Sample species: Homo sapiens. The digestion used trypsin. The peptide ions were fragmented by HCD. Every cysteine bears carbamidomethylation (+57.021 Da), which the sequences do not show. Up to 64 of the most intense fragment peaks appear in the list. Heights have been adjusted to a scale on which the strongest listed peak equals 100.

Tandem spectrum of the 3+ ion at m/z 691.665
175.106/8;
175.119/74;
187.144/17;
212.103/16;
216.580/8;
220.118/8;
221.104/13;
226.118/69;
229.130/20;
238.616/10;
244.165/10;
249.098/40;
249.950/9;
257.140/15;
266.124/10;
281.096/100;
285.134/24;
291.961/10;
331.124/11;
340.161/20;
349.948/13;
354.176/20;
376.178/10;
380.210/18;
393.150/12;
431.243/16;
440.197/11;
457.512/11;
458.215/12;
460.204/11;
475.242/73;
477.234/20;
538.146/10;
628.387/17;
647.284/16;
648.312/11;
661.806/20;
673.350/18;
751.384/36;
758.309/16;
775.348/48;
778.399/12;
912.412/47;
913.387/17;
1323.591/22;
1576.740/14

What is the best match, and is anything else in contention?
PQQHFLPNQAHQGDHYR
Confidence: firm
Other contenders: none

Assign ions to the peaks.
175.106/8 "unassigned";
175.119/74 "y(1)";
187.144/17 "unassigned";
212.103/16 "internal PN";
216.580/8 "unassigned";
220.118/8 "unassigned";
221.104/13 "unassigned";
226.118/69 "b(2)";
229.130/20 "unassigned";
238.616/10 "unassigned";
244.165/10 "unassigned";
249.098/40 "unassigned";
249.950/9 "unassigned";
257.140/15 "internal HF-CO";
266.124/10 "internal QH";
281.096/100 "unassigned";
285.134/24 "internal HF";
291.961/10 "unassigned";
331.124/11 "unassigned";
340.161/20 "internal PNQ";
349.948/13 "unassigned";
354.176/20 "b(3)";
376.178/10 "unassigned";
380.210/18 "unassigned";
393.150/12 "unassigned";
431.243/16 "unassigned";
440.197/11 "unassigned";
457.512/11 "unassigned";
458.215/12 "y(3)-NH3";
460.204/11 "unassigned";
475.242/73 "y(3)";
477.234/20 "unassigned";
538.146/10 "unassigned";
628.387/17 "unassigned";
647.284/16 "y(5)";
648.312/11 "unassigned";
661.806/20 "y(11)(2+)";
673.350/18 "unassigned";
751.384/36 "b(6)";
758.309/16 "y(6)-NH3";
775.348/48 "y(6)";
778.399/12 "unassigned";
912.412/47 "y(7)";
913.387/17 "unassigned";
1323.591/22 "unassigned";
1576.740/14 "unassigned"

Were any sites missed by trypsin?
None were missed.

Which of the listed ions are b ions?
b2, b3 and b6.

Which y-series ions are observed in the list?
y1, y3, y5, y6, y7 and y11.

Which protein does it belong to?
Angiomotin (AMOT, Q4VCS5), residues 352 to 368.